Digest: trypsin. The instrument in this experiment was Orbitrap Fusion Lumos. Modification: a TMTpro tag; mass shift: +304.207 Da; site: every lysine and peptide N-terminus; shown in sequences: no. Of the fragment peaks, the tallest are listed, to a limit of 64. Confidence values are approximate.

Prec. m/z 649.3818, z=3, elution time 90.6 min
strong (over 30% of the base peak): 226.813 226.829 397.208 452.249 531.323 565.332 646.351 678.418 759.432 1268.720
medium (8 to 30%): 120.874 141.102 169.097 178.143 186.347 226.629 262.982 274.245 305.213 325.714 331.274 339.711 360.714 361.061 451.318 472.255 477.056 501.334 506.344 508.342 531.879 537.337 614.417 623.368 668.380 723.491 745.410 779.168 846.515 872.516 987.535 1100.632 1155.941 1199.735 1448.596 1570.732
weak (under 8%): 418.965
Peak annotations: 531.32: y5 | 646.35: y6 +D | 759.43: y7 +I | 872.52: y8 +L | 987.54: y9 +D | 1100.63: y10 +L | 1268.72: y12 +PA | 452.25: b1 +M(ox) | 565.33: b2 +I | 678.42: b3 +I | 846.52: b5 +PA | 501.33: b2-CH4SO | 614.42: b3-CH4SO | 537.34: a2 | 141.10: internal-PA-CO | 169.10: internal-PA | 397.21: internal-PALD | 305.21: tag ion
ID: M(ox)IIPALDLIDGTVVR (confident, 99%)
Mods: oxidation on M1 | Monoisotopic mass: 1945.1243 Da | Intensity explained: 53% | Bonds covered: 9 of 14 | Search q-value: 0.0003 | Stretches of unproven order: P4-A5, G11-R15